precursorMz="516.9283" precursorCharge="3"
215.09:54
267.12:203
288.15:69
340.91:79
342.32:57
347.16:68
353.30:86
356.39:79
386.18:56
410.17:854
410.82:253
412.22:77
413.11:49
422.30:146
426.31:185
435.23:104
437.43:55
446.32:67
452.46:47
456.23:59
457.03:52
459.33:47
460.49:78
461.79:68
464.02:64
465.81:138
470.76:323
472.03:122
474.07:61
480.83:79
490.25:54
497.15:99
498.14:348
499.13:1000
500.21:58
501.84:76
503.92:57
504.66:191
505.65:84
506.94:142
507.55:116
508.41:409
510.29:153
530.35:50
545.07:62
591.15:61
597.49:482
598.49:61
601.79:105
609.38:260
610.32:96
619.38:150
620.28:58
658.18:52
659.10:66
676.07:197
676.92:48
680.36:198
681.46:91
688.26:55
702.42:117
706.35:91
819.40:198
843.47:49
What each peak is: 347.16 is y3; 446.32 is y4; 609.38 is y5; 680.36 is y6; 340.91 is y6++; 843.47 is y7; 422.30 is y7++; 465.81 is y8++; 530.35 is y9++; 490.25 is b4; 619.38 is b5; 706.35 is b6; 435.23 is b7++; 470.76 is b8++; 601.79 is b10++; 426.31 is b7-H2O++; 610.32 is y5 isotope; 620.28 is b5 isotope; 681.46 is y6 isotope
Putative peptide: RADFESYAYVISK (prob. 99%)
Modified residues: none
Elemental formula: C71H105N17O22
Precursor mass error: +0.7 ppm
Explained intensity: 26%
Cleavages seen: 7 of 12
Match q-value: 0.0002
Protein: Small ribosomal subunit protein uS15c (CHLRE_17g731250v5, A0A2K3CQY8)
Location: 195-207
Organism: Chlamydomonas reinhardtii

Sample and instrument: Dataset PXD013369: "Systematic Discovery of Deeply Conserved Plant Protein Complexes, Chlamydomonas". Sample origin: Chlamydomonas reinhardtii. The sample: run type: fraction series; strain: UTEX 2337 (cell wall-less); material: whole cells; extract: nuclear extract (CelLytic PN kit); method: size exclusion fractionation (BioSep-SEC-s4000), Orbitrap Fusion; fraction: 14. The digest was prepared with trypsin. Fragment m/z values are accurate only to about 0.5.